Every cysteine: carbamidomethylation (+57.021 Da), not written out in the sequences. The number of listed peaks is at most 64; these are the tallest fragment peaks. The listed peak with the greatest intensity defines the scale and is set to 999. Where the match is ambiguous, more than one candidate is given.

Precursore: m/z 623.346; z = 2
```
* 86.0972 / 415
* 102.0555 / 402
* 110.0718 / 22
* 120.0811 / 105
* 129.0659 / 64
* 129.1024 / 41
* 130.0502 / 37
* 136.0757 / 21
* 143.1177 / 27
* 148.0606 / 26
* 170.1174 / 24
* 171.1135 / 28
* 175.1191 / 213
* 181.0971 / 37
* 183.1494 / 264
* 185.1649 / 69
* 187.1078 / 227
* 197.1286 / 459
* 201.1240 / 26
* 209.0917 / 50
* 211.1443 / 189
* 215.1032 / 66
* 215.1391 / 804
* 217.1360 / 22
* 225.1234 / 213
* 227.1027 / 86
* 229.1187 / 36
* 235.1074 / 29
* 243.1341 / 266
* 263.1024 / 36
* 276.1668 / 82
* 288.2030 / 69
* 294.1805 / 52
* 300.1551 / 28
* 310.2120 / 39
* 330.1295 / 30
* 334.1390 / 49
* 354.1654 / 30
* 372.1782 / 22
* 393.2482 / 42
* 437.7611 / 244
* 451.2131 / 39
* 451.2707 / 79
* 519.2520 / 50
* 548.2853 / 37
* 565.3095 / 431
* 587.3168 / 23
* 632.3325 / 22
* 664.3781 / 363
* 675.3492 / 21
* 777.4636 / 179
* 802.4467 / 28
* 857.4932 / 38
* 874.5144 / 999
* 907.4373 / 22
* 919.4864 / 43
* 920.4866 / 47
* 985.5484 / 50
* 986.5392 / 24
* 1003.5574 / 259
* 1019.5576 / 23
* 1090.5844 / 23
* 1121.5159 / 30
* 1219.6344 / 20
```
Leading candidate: EIEPLVNYIR, probability 99%
Mods: none
Molecular formula: C57H92N14O17
Calculated monoisotopic mass: 1244.6765 Da
Protein: Radical SAM core domain-containing protein (MXAN_6263, Q1CYY1)
Position in protein: 182-191
Observed mass: 1244.677 Da
Stretches of unproven order: E1-I2
Matched peaks:
```
* 86.0972 / 415 <imm. L/I>
* 102.0555 / 402 <a1>
* 110.0718 / 22 <none>
* 120.0811 / 105 <none>
* 129.0659 / 64 <none>
* 129.1024 / 41 <none>
* 130.0502 / 37 <none>
* 136.0757 / 21 <imm. Y>
* 143.1177 / 27 <none>
* 148.0606 / 26 <none>
* 170.1174 / 24 <none>
* 171.1135 / 28 <none>
* 175.1191 / 213 <y1>
* 181.0971 / 37 <none>
* 183.1494 / 264 <int(PL-CO)>
* 185.1649 / 69 <none>
* 187.1078 / 227 <none>
* 197.1286 / 459 <none>
* 201.1240 / 26 <none>
* 209.0917 / 50 <int(EP-H2O)>
* 211.1443 / 189 <int(PL)>
* 215.1032 / 66 <none>
* 215.1391 / 804 <a2>
* 217.1360 / 22 <none>
* 225.1234 / 213 <b2-H2O>
* 227.1027 / 86 <int(EP)>
* 229.1187 / 36 <none>
* 235.1074 / 29 <none>
* 243.1341 / 266 <b2>
* 263.1024 / 36 <none>
* 276.1668 / 82 <none>
* 288.2030 / 69 <y2>
* 294.1805 / 52 <none>
* 300.1551 / 28 <none>
* 310.2120 / 39 <int(PLV)>
* 330.1295 / 30 <none>
* 334.1390 / 49 <none>
* 354.1654 / 30 <b3-H2O>
* 372.1782 / 22 <b3>
* 393.2482 / 42 <none>
* 437.7611 / 244 <y7(2+)>
* 451.2131 / 39 <none>
* 451.2707 / 79 <y3>
* 519.2520 / 50 <none>
* 548.2853 / 37 <y4-NH3>
* 565.3095 / 431 <y4>
* 587.3168 / 23 <int(PLVNY)>
* 632.3325 / 22 <none>
* 664.3781 / 363 <y5>
* 675.3492 / 21 <none>
* 777.4636 / 179 <y6>
* 802.4467 / 28 <none>
* 857.4932 / 38 <y7-NH3>
* 874.5144 / 999 <y7>
* 907.4373 / 22 <none>
* 919.4864 / 43 <none>
* 920.4866 / 47 <none>
* 985.5484 / 50 <y8-H2O>
* 986.5392 / 24 <y8-NH3>
* 1003.5574 / 259 <y8>
* 1019.5576 / 23 <none>
* 1090.5844 / 23 <none>
* 1121.5159 / 30 <none>
* 1219.6344 / 20 <none>
```

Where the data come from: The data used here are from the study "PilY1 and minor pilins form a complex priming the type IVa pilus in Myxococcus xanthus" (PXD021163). Sample: Myxococcus xanthus DK 1622. The sample: strain: DK1622 derivative. The proteins were cleaved with trypsin. Acquired on Q Exactive.